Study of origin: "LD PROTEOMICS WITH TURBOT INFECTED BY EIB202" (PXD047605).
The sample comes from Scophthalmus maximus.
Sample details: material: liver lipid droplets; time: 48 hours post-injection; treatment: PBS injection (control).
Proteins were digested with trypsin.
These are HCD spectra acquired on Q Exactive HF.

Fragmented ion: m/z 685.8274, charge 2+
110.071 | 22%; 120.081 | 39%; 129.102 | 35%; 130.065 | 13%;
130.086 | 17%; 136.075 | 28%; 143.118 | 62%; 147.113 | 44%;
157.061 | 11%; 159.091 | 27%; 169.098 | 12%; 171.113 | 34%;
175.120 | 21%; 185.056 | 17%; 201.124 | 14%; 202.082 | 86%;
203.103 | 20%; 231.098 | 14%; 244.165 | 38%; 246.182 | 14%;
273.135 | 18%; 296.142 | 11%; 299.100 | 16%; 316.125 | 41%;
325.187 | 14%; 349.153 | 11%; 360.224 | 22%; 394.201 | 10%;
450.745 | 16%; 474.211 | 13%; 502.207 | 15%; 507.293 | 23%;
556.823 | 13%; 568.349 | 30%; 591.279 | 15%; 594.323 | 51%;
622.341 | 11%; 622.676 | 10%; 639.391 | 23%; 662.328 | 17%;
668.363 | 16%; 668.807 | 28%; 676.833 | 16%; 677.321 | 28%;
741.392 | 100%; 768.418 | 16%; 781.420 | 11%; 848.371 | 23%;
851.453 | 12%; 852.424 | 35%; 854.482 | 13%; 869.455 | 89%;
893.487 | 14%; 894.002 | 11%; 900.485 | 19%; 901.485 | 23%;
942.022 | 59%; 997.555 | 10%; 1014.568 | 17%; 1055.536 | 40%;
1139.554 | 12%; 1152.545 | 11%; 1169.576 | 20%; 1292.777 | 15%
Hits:
1. SNNWQFSFNVK, almost certain
Formula: C63H87N17O18; Theoretical neutral mass: 1369.6415 Da; Mass error: -0.9 ppm; Bond coverage: 9 of 10
Peak assignments: 120.08 immonium F; 129.10 y1-H2O; 130.09 y1-NH3; 147.11 y1; 159.09 immonium W; 185.06 b2-NH3; 202.08 b2; 246.18 y2; 299.10 b3-NH3; 316.13 b3; 349.15 int SFN; 360.22 y3; 474.21 a4; 502.21 b4; 507.29 y4; 594.32 y5; 677.32 precursor-NH3++; 741.39 y6; 852.42 y7-NH3; 869.46 y7; 1055.54 y8; 1152.55 y9-NH3; 1169.58 y9